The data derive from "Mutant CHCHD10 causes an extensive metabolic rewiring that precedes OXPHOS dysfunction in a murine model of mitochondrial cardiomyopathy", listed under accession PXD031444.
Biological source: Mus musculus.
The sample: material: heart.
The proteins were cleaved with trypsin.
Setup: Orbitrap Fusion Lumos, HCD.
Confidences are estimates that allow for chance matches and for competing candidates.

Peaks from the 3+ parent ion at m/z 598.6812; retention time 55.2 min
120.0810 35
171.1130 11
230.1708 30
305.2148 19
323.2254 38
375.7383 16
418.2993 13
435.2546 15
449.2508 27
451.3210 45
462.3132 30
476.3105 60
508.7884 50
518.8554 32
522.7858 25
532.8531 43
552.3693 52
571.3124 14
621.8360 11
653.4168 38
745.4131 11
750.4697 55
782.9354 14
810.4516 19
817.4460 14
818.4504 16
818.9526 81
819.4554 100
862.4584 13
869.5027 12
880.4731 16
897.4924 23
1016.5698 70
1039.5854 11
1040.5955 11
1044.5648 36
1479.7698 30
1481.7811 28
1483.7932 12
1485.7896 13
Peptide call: [TMTpro]-RMFASFPTTK[TMTpro] [very high, 99%]
PTMs: a TMTpro tag on the N-terminus and a TMTpro tag on K10; Molecular formula: C70[13C]14H134N16[15N]4O20S; Monoisotopic mass: 1793.0155 Da; Mass error: +3.5 ppm; Bond coverage: 5 of 9; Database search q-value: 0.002; Measured neutral mass: 1793.022 Da; Cleavage: one end was not made by the enzyme; Residues whose order the peaks leave open: R1-S5
What each peak is: a6 (1016.5698); y4 (750.4697); y2 (552.3693); y1 (451.3210); y3 (653.4168); b6 (1044.5648); imm. F (120.0810); b5^2 (449.2508); b6^2 (522.7858); b5 (897.4924); whole tag (305.2148); y4^2 (375.7383); b5-NH3 (880.4731); b7^2 (571.3124); a5 (869.5027); b8^2 (621.8360)